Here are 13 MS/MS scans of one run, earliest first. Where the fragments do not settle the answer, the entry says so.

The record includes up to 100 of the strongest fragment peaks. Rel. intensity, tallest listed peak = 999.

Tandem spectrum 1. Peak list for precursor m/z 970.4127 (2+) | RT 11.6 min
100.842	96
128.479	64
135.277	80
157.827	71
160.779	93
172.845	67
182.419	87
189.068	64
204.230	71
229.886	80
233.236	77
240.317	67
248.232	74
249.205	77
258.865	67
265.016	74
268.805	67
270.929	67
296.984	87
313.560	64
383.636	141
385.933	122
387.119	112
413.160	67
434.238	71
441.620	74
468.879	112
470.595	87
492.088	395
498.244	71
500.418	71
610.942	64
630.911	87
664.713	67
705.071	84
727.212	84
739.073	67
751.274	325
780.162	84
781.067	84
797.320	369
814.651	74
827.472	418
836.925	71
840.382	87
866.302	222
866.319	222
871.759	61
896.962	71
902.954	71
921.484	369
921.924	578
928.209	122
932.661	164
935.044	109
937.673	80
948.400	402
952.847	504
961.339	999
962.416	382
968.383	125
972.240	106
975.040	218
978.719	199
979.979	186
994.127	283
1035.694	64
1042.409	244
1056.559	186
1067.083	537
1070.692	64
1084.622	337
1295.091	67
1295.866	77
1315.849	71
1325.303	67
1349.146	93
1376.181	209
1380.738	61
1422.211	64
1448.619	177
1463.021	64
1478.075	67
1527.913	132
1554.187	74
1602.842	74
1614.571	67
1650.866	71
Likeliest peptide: RAPS[Phospho]SGDDQSSSSTQPPR
Confidence: 55%
Identified fragments: 1448.619 (y14), 751.274 (b7), 866.302 (b8)

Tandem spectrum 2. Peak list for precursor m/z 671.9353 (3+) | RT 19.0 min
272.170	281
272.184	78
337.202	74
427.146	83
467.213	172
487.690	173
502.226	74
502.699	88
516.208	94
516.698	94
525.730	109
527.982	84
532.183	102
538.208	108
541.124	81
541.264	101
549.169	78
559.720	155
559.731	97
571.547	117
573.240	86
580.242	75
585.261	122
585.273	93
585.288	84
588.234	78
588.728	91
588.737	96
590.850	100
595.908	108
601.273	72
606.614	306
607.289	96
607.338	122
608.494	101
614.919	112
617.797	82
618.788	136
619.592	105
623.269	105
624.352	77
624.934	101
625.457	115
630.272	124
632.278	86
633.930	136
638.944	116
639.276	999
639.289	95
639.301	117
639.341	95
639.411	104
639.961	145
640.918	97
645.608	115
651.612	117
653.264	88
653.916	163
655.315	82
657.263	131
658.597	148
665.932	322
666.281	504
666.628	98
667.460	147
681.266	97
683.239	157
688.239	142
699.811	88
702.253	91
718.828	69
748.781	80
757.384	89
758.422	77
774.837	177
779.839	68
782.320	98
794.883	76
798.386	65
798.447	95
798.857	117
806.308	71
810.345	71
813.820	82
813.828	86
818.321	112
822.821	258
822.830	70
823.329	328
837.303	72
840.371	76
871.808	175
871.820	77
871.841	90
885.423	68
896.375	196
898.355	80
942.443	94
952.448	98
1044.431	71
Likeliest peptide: TERDT[Phospho]PGHGSGWAET[Phospho]PR
Confidence: 95%
Intensity explained: 36%
Protein: Splicing factor 3B subunit 1 (SF3B1, O75533)
Location: 299-315
Identified fragments: 272.170 (y2), 653.264 (y5), 896.375 (y7), 666.281 (y12²⁺), 502.226 (b4), 683.239 (b5), 837.303 (b7), 487.690 (b8²⁺), 516.208 (b9²⁺), 559.720 (b10²⁺), 588.234 (b11²⁺), 681.266 (b12²⁺), 871.808 (b15²⁺), 798.386 (y7-H3PO4), 885.423 (y8-H3PO4), 942.443 (y9-H3PO4), 580.242 (y10-H2O²⁺), 657.263 (y12-H2O²⁺), 585.261 (b5-H3PO4), 467.213 (b9-H3PO4²⁺), 632.278 (b12-H3PO4²⁺), 822.830 (b15-H3PO4²⁺), 639.276 (precursor-H3PO4³⁺), 665.932 (precursor-H2O³⁺), 588.737 (b11²⁺+i)

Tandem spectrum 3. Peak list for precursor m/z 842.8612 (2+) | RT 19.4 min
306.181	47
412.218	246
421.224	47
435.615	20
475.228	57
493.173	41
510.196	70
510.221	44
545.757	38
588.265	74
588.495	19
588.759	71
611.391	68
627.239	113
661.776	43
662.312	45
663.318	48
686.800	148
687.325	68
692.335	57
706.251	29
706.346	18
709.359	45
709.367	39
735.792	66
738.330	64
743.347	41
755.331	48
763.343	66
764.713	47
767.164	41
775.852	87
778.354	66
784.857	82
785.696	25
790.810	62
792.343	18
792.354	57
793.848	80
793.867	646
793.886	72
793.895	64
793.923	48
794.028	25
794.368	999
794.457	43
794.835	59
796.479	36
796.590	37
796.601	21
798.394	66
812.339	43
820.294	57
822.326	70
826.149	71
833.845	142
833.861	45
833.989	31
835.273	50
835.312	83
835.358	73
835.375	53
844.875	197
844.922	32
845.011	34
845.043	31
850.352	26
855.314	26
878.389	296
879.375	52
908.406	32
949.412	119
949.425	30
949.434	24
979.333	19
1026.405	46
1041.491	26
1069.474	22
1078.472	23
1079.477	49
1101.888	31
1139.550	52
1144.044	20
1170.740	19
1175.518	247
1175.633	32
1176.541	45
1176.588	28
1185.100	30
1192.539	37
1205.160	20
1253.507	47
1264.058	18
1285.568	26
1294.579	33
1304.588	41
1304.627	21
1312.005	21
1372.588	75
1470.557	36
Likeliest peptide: TLS[Phospho]QPEASETEEQR
Confidence: 99%
Intensity explained: 33%
Protein: Centrosomal protein of 72 kDa (CEP72, Q9P209)
Location: 380-393
Identified fragments: 662.312 (y5), 878.389 (y7), 949.425 (y8), 1078.472 (y9), 1175.518 (y10), 588.265 (y10²⁺), 1470.557 (y12), 735.792 (y12²⁺), 792.343 (y13²⁺), 510.196 (b4), 1253.507 (b11), 1285.568 (y11-H2O), 1372.588 (y12-H3PO4), 686.800 (y12-H3PO4²⁺), 743.347 (y13-H3PO4²⁺), 412.218 (b4-H3PO4), 493.173 (b4-NH3), 709.359 (b7-H3PO4), 793.867 (precursor-H3PO4²⁺), 833.845 (precursor-H2O²⁺)

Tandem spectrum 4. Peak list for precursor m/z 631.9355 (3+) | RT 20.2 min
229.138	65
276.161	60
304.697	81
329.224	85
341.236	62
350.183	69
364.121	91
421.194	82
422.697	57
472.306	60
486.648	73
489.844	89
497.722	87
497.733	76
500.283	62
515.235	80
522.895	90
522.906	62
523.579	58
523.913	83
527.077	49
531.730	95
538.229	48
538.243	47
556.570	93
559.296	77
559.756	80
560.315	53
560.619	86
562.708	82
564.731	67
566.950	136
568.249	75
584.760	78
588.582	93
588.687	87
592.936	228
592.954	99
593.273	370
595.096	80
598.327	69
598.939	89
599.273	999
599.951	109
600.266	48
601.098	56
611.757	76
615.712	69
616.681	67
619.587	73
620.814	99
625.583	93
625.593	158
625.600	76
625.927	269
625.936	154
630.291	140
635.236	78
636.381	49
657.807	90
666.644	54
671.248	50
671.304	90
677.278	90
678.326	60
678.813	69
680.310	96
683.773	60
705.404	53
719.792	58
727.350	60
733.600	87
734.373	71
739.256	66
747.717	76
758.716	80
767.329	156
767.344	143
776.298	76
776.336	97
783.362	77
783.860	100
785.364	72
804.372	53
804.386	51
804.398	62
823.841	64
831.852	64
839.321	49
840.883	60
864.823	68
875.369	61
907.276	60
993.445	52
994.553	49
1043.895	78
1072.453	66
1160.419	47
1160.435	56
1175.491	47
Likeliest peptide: SRLT[Phospho]PVS[Phospho]PESSSTEEK
Confidence: 65%
Runners-up: S[Phospho]RLTPVS[Phospho]PESSSTEEK - 25%
Same sequence; the site is what is uncertain.
Protein: Sequestosome-1 (SQSTM1, Q13501)
Location: 266-281
Identified fragments for the leading candidate: 593.273 (y5), 680.310 (y6), 767.344 (y7), 993.445 (y9), 1160.435 (y10), 538.243 (b4), 734.373 (b6), 531.730 (y10-H3PO4²⁺), 636.381 (b6-H3PO4), 515.235 (b9-H3PO4²⁺), 329.224 (a3), 599.273 (precursor-H3PO4³⁺), 625.927 (precursor-H2O³⁺)

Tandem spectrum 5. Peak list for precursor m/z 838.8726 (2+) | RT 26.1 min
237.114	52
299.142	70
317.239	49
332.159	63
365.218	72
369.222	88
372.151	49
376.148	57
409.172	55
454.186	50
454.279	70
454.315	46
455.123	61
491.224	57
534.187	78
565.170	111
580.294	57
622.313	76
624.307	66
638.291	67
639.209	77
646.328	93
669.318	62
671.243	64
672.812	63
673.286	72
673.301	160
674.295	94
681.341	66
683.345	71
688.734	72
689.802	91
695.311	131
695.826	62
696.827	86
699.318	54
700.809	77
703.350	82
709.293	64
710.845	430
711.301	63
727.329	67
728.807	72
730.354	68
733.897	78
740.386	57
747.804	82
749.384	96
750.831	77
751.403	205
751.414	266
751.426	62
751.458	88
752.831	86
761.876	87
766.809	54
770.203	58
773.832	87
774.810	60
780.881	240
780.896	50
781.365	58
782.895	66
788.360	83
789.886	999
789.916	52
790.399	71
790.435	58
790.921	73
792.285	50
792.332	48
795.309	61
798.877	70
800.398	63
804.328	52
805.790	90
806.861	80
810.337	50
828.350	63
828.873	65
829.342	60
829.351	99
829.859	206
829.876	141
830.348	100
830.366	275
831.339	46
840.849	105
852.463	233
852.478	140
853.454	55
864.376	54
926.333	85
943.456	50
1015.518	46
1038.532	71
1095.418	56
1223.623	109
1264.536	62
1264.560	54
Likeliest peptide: SAES[Phospho]PSWTPAEHVAK
Confidence: 80%
Runners-up: SAESPS[Phospho]WTPAEHVAK - 15%
Same sequence; the site is what is uncertain.
Protein: Origin recognition complex subunit 1 (ORC1, Q13415)
Location: 196-210
Identified fragments for the leading candidate: 454.279 (y4), 751.414 (y7), 852.463 (y8), 1038.532 (y9), 695.311 (y12²⁺), 455.123 (b4), 639.209 (b6), 926.333 (b8), 646.328 (y12-H3PO4²⁺), 710.845 (y13-H3PO4²⁺), 750.831 (y13-H2O²⁺), 454.186 (b5-H3PO4), 828.350 (b8-H3PO4), 789.886 (precursor-H3PO4²⁺), 829.859 (precursor-H2O²⁺), 830.348 (precursor-NH3²⁺), 830.366 (precursor-H2O²⁺+i)

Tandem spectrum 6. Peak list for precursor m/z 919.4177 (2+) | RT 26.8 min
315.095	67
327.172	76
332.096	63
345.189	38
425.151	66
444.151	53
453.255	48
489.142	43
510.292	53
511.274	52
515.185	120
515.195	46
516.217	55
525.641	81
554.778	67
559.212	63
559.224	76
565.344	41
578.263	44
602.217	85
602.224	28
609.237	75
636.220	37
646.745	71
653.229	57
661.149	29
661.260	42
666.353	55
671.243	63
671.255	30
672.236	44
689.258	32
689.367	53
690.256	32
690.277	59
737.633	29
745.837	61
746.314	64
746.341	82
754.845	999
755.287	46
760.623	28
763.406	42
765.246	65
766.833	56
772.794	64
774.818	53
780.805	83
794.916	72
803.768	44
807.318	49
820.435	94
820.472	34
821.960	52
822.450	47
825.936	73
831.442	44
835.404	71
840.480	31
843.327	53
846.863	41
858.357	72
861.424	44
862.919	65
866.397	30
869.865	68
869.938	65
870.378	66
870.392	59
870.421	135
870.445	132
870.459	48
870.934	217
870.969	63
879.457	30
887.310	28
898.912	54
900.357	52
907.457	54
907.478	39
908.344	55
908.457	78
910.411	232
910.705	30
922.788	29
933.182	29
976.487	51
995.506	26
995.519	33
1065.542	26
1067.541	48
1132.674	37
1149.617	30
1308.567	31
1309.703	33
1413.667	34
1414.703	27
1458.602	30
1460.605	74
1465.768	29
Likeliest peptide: TRS[Phospho]PSPTLGES[Phospho]LAPHK
Confidence: 65%
Runners-up: T[Phospho]RSPSPTLGES[Phospho]LAPHK - 15%; TRSPS[Phospho]PTLGES[Phospho]LAPHK - 10%
Same sequence; the site is what is uncertain.
Protein: Pleckstrin homology-like domain family B member 1 (PHLDB1, Q86UU1)
Location: 516-531
Identified fragments for the leading candidate: 565.344 (y5), 1413.667 (y13), 425.151 (b3), 609.237 (b5), 763.406 (y7-H3PO4), 820.435 (y8-H3PO4), 327.172 (b3-H3PO4), 689.258 (b6-NH3), 822.450 (b8-H3PO4), 879.457 (b9-H3PO4), 870.421 (precursor-H3PO4²⁺), 910.411 (precursor-H2O²⁺)

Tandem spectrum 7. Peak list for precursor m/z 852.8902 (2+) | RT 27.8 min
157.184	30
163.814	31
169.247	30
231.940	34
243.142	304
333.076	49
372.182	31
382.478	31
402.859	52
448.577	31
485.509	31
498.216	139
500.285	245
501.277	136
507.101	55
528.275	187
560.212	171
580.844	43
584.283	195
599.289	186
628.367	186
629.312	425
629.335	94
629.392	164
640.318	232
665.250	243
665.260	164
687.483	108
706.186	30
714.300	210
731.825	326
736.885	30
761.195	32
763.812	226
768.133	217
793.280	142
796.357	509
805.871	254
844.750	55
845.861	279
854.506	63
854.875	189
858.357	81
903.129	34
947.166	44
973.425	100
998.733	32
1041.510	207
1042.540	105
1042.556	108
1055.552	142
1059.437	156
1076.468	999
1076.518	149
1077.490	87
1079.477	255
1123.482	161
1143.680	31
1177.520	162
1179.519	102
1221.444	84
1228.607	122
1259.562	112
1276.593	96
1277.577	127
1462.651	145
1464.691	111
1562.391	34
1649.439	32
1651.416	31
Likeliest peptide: LEGEVTPNSLSTSY[Phospho]K
Confidence: 99%
Intensity explained: 36%
Protein: Ankyrin repeat and KH domain-containing protein 1 (ANKHD1, Q8IWZ3)
Location: 1648-1662
Identified fragments: 665.250 (y5), 1076.468 (y9), 1177.520 (y10), 1276.593 (y11), 1462.651 (y13), 731.825 (y13²⁺), 796.357 (y14²⁺), 528.275 (b5), 629.312 (b6), 1228.607 (b12), 560.212 (y4-H2O), 1059.437 (y9-NH3), 1259.562 (y11-NH3)

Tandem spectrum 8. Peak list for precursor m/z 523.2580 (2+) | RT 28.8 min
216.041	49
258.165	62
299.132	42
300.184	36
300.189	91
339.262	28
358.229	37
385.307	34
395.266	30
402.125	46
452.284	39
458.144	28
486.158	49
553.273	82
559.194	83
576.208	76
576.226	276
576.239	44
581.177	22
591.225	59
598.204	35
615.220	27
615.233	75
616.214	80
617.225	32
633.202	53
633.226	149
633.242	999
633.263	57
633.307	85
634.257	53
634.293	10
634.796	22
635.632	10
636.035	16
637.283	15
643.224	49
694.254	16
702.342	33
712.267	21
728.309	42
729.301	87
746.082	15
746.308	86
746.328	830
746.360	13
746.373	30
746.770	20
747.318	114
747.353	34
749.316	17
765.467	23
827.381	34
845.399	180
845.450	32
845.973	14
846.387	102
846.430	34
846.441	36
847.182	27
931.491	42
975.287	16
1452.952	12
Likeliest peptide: SLVLGGTY[Phospho]R
Confidence: 99%
Intensity explained: 58%
Protein: F-box/LRR-repeat protein 12 (FBXL12, Q9NXK8)
Location: 180-188
Identified fragments: 576.226 (y4), 633.242 (y5), 746.328 (y6), 845.399 (y7), 300.189 (b3), 559.194 (y4-NH3), 615.233 (y5-H2O), 616.214 (y5-NH3), 728.309 (y6-H2O), 729.301 (y6-NH3), 827.381 (y7-H2O), 395.266 (b4-H2O), 452.284 (b5-H2O)

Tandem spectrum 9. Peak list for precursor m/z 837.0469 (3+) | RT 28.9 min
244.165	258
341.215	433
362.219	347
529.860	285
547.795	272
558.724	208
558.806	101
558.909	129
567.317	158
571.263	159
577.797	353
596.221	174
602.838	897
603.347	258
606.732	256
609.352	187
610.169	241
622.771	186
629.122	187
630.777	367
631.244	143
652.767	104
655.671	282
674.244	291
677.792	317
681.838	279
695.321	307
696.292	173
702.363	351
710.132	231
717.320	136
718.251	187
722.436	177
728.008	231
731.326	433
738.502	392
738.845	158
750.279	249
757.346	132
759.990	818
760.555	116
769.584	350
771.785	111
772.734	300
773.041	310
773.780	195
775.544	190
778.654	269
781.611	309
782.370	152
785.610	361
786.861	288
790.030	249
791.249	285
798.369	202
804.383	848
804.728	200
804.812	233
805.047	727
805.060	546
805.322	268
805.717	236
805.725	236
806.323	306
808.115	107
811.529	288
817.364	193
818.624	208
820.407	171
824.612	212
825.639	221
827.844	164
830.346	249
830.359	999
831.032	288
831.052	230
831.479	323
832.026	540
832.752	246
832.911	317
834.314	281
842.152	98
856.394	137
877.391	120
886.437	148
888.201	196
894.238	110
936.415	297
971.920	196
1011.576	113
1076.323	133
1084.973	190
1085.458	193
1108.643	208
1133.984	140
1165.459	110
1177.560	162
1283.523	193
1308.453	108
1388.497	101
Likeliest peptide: AASS[Phospho]DQLRDNS[Phospho]PPPAFKPEPPK
Confidence: 45%
Runners-up: AAS[Phospho]SDQLRDNS[Phospho]PPPAFKPEPPK - 35%; AAS[Phospho]S[Phospho]DQLRDNSPPPAFKPEPPK - 5%
Same sequence; the site is what is uncertain.
Protein: Tight junction protein 2 (TJP2, Q9UDY2)
Location: 976-997
Identified fragments for the leading candidate: 244.165 (y2), 341.215 (y3), 567.317 (y5), 602.838 (y11²⁺), 750.279 (b13²⁺), 834.314 (b15²⁺), 971.920 (b17²⁺), 1084.973 (b19²⁺), 652.767 (b12-H3PO4²⁺), 804.383 (precursor-H3PO4³⁺), 831.032 (precursor-H2O³⁺)

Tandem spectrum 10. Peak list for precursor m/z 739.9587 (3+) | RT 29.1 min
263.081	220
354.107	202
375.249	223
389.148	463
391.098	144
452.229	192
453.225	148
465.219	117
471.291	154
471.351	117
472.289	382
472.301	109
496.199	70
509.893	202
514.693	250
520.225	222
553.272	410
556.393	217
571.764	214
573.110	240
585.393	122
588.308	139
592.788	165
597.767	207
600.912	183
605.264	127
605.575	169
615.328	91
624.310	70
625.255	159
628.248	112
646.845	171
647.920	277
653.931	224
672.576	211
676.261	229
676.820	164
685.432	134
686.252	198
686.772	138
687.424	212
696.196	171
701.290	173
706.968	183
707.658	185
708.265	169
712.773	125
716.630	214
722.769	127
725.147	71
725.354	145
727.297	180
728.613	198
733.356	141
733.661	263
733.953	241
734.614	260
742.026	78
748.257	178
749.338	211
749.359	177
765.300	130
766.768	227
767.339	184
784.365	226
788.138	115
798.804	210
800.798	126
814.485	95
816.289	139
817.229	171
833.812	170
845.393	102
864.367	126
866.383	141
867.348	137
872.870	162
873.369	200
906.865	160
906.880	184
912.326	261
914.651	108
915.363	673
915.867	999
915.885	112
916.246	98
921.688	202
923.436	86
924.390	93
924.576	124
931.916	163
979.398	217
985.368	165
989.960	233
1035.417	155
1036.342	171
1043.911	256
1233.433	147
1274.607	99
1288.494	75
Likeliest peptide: MEQPFYHDDSY[Phospho]TATGYGR
Confidence: 35%
Runners-up: MEQPFY[Phospho]HDDSYTATGYGR - 35%; MEQPFYHDDS[Phospho]YTATGYGR - 15%
Same sequence; the site is what is uncertain.
Protein: Transcription factor JunB (JUNB, P17275)
Location: 5-22
Identified fragments for the leading candidate: 452.229 (y4), 553.272 (y5), 624.310 (y6), 725.354 (y7), 915.363 (y15²⁺), 979.398 (y16²⁺), 1043.911 (y17²⁺), 389.148 (b3), 912.326 (b15²⁺), 1233.433 (b10-NH3), 733.953 (precursor-H2O³⁺), 915.867 (y15²⁺+i)

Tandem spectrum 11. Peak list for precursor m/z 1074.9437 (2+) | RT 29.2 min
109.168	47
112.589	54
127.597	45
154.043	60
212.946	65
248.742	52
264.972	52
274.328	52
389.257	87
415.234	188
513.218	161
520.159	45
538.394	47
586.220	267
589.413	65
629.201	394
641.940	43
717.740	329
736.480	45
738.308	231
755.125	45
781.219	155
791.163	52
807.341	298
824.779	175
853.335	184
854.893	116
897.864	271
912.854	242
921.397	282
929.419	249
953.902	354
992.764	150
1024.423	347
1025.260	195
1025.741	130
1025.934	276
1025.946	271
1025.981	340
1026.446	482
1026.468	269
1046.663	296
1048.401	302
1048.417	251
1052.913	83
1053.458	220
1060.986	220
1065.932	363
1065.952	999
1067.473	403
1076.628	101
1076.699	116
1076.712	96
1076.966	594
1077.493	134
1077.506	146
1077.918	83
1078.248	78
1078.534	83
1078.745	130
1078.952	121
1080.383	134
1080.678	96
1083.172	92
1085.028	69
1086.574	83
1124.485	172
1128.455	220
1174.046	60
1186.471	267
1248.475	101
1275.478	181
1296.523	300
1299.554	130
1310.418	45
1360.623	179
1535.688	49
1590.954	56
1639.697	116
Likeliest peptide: TTKT[Phospho]PEDGDYSY[Phospho]EIIEK
Confidence: 70%
Runners-up: TTKT[Phospho]PEDGDY[Phospho]SYEIIEK - 10%; T[Phospho]TKTPEDGDYSY[Phospho]EIIEK - 5%
Same sequence; the site is what is uncertain.
Protein: Microtubule-associated protein 1B (MAP1B, P46821)
Location: 1929-1945
Identified fragments for the leading candidate: 1124.485 (y8), 1296.523 (y10), 1024.423 (y16²⁺), 738.308 (b6), 853.335 (b7), 1275.478 (b11), 586.220 (b10-NH3²⁺), 1025.946 (precursor-H3PO4²⁺), 1065.932 (precursor-H2O²⁺), 1026.446 (precursor-H3PO4²⁺+i)

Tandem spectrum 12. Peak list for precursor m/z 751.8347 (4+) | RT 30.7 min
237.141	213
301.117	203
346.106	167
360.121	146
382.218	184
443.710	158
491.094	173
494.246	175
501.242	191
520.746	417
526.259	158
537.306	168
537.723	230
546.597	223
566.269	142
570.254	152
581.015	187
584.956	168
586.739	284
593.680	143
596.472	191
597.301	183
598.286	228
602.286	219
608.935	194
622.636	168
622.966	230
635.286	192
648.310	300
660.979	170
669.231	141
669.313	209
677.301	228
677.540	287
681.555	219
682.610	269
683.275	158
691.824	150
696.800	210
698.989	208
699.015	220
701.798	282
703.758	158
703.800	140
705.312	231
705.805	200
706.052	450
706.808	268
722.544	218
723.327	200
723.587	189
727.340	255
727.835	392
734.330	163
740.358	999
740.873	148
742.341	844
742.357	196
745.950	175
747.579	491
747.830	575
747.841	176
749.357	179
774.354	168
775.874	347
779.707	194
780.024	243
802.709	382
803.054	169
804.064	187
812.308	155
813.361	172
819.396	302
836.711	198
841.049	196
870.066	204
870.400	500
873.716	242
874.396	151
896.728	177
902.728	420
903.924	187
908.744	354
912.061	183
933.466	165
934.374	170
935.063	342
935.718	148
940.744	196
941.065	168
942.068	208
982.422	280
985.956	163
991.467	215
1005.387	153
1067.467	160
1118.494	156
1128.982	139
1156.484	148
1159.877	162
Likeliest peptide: ALDS[Phospho]NSLENDDLSAPGREPGHFNPESR
Confidence: 50%
Runners-up: ALDSNS[Phospho]LENDDLSAPGREPGHFNPESR - 45%
Same sequence; the site is what is uncertain.
Protein: Leucine-rich repeat flightless-interacting protein 1 (LRRFIP1, Q32MZ4)
Location: 763-789
Identified fragments for the leading candidate: 602.286 (y5), 749.357 (y6), 443.710 (y7²⁺), 520.746 (y9²⁺), 691.824 (y12²⁺), 740.358 (y13²⁺), 775.874 (y14²⁺), 819.396 (y15²⁺), 546.597 (y15³⁺), 933.466 (y17²⁺), 622.636 (y17³⁺), 660.979 (y18³⁺), 698.989 (y19³⁺), 779.707 (y21³⁺), 940.744 (y25³⁺), 705.805 (y25⁴⁺), 570.254 (b6-H3PO4), 1156.484 (b11-H3PO4), 727.340 (precursor-H3PO4⁴⁺), 747.579 (precursor-NH3⁴⁺), 382.218 (int APGR), 622.966 (y17³⁺+i), 706.052 (y25⁴⁺+i), 747.830 (precursor-NH3⁴⁺+i)

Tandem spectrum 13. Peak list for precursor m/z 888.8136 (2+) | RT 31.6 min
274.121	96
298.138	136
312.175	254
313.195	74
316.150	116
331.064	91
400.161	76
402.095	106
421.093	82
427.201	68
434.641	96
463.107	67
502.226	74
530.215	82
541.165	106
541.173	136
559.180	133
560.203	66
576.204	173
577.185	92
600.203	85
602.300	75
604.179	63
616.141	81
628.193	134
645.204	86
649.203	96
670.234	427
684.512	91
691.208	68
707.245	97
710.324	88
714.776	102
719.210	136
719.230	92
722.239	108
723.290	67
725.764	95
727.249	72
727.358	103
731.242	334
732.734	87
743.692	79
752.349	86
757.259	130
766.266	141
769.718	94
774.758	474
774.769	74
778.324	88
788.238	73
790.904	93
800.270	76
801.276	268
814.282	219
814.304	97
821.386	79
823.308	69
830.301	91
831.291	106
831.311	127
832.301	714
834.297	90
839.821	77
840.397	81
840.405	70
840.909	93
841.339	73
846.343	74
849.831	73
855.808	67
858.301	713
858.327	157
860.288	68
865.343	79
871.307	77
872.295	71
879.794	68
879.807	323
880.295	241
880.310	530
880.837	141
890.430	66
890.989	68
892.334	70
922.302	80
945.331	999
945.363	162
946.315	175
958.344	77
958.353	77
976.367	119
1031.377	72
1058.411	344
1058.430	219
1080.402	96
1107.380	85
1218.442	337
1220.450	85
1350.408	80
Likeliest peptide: DLSY[Phospho]C[Carbamidomethyl]LSGMY[Phospho]DHR
Confidence: 99%
Intensity explained: 54%
Protein: Heterogeneous nuclear ribonucleoprotein F (HNRNPF, P52597)
Location: 263-275
Identified fragments: 312.175 (y2), 427.201 (y3), 670.234 (y4), 801.276 (y5), 858.301 (y6), 945.331 (y7), 1058.411 (y8), 1218.442 (y9), 731.242 (y10²⁺), 774.758 (y11²⁺), 831.291 (y12²⁺), 316.150 (b3), 559.180 (b4), 719.210 (b5), 832.301 (b6), 976.367 (b8), 1107.380 (b9), 1350.408 (b10), 722.239 (y10-H2O²⁺), 298.138 (b3-H2O), 541.173 (b4-H2O), 814.282 (b6-H2O), 958.344 (b8-H2O), 839.821 (precursor-H3PO4²⁺), 879.807 (precursor-H2O²⁺), 880.295 (precursor-NH3²⁺), 274.121 (int C[Carbamidomethyl]L), 604.179 (int LSY[Phospho]C[Carbamidomethyl]), 880.310 (precursor-H2O²⁺+i)

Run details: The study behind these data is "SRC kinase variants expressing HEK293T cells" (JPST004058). The sample comes from Homo sapiens. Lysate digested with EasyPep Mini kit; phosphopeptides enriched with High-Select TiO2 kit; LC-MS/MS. Conditions of this sample: strain: HEK293T; material: cell lysate; extract: TiO2 phosphopeptide enrichment. Digestion enzyme: trypsin.